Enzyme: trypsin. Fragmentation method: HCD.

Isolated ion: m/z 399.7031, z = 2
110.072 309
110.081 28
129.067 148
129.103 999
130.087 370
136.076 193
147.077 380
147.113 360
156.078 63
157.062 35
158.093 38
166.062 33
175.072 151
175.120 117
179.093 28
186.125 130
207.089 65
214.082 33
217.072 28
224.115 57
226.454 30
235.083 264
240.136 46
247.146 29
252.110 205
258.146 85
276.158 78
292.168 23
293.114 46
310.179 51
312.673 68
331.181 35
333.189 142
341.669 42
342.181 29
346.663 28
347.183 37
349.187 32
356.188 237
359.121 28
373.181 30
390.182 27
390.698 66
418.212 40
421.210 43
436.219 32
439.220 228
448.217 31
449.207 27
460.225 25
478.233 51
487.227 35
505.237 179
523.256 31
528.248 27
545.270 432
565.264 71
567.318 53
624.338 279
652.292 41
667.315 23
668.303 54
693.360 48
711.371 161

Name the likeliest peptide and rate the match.
SSGKYEK (0.99)

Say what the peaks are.
129.103	y1-H2O
130.087	y1-NH3
136.076	Y immonium
147.077	a2
147.113	y1
157.062	b2-H2O
175.072	b2
186.125	int(GK)
214.082	b3-H2O
258.146	y2-H2O
276.158	y2
292.168	int(KY)
293.114	int(YE)
312.673	y5(2+)
342.181	b4-H2O
347.183	y6-H2O(2+)
349.187	int(GKY)
356.188	y6(2+)
390.698	prec-H2O(2+)
421.210	y3-H2O
436.219	int(SGKY)
439.220	y3
478.233	int(GKYE)
505.237	b5-H2O
523.256	b5
567.318	y4
624.338	y5
652.292	b6
693.360	y6-H2O
711.371	y6